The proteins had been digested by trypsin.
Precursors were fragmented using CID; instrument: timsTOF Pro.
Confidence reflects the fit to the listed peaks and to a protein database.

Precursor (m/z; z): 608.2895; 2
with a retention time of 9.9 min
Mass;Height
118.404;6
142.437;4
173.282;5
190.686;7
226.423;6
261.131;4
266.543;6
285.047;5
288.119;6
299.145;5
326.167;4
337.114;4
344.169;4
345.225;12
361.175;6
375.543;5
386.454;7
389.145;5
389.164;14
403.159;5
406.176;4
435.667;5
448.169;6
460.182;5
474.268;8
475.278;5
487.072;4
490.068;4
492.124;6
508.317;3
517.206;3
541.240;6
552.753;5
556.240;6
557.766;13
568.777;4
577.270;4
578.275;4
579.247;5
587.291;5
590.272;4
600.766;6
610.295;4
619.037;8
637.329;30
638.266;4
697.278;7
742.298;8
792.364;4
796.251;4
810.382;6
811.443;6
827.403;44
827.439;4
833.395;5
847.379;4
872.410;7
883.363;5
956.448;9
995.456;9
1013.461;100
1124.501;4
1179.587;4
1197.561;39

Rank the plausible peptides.
TTGEW(kyn)YEIGR
Estimated confidence: 0.90

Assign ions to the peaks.
* 1013.461 = y8
* 827.403 = y6
* 637.329 = y5
* 389.164 = b4
* 557.766 = y9 2+
* 345.225 = y3
* 995.456 = y8-H2O
* 956.448 = y7
* 742.298 = b6
* 474.268 = y4
* 810.382 = y6-NH3
* 288.119 = internal-TGE
* 579.247 = b5

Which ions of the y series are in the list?
y3, y4, y5, y6, y7, y8 and y9.